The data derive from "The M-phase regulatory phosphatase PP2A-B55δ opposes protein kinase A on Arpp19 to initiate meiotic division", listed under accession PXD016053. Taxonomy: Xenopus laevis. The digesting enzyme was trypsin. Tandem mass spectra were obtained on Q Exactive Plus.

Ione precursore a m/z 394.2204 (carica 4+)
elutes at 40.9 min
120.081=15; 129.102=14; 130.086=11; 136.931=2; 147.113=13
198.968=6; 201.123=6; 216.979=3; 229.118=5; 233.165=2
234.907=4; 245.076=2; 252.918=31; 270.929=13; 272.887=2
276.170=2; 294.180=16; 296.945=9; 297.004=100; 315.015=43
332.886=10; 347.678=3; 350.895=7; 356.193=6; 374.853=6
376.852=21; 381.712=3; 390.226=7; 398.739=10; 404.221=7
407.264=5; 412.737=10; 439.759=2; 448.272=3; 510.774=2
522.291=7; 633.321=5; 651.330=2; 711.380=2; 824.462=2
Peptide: KKNPNELVEDLFK
Confidence in the match: 0.99
Molecular formula: C71H116N18O22; Calculated mass: 1572.8512 Da; Precursor error: +0.8 ppm; Cleavages seen: 8 of 12; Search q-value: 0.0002; Stretches of unproven order: N3-E6
Peak assignments: [(120.081, "immonium F"), (129.102, "b2²⁺"), (130.086, "y1-NH3"), (147.113, "y1"), (276.170, "y2-H2O"), (294.180, "y2"), (347.678, "b6-NH3²⁺"), (356.193, "b6²⁺"), (404.221, "b7-NH3²⁺"), (407.264, "y3"), (412.737, "b7²⁺"), (522.291, "y4"), (633.321, "y5-H2O"), (651.330, "y5"), (711.380, "b6"), (824.462, "b7")]